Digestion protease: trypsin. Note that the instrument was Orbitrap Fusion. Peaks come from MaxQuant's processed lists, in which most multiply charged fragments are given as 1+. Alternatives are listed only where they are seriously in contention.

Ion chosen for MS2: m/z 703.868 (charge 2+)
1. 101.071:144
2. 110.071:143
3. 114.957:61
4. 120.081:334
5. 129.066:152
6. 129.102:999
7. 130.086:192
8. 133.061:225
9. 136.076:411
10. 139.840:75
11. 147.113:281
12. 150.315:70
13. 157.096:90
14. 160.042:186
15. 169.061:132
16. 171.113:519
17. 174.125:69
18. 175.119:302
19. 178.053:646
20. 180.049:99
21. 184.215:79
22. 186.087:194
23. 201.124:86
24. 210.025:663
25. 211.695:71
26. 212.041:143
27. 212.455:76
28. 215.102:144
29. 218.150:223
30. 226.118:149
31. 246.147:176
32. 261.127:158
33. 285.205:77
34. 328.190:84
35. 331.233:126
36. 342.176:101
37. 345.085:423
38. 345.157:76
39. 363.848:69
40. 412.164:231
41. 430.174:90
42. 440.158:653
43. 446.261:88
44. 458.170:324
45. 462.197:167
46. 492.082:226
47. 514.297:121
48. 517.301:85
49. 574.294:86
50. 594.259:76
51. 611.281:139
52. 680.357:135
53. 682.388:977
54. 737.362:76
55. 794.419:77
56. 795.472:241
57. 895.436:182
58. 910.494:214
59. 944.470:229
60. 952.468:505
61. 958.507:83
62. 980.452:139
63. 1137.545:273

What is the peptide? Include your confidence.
{"LGVGQGTNYADLAK": "near certain"}

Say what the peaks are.
ion	m/z
y1	147.113
y2	218.150
y3	331.233
y4	446.261
y5	517.301
y6	680.357
y7	794.419
y8	895.436
y9	952.468
y11	1137.545
b2	171.113
y1-H2O	129.102
y1-NH3	130.086
y2-NH3	201.124
internal GVGQ	342.176
imm Q	101.071
imm Y	136.076

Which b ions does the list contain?
b2.